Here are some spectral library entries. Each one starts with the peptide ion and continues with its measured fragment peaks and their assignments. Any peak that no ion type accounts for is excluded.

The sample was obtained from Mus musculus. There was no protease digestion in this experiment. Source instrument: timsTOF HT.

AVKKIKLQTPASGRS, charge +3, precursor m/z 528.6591
370.283 | 8 = int. KKI / 471.955 | 12 = y13^3 / 472.292 | 20 = y13^3 13C / 477.239 | 7 = y5 / 504.978 | 10 = y14^3 /
505.837 | 19 = b9^2 / 522.801 | 7 = y10^2 / 522.986 | 10 = parent-NH3^3 / 523.322 | 16 = parent-NH3^3 13C / 574.292 | 100 = y6 /
579.340 | 16 = y11^2 / 589.885 | 9 = b11^2 / 643.382 | 51 = y12^2 / 675.337 | 9 = y7 / 707.443 | 8 = y13^2 /
803.398 | 10 = y8
Assignment confidence: 0.99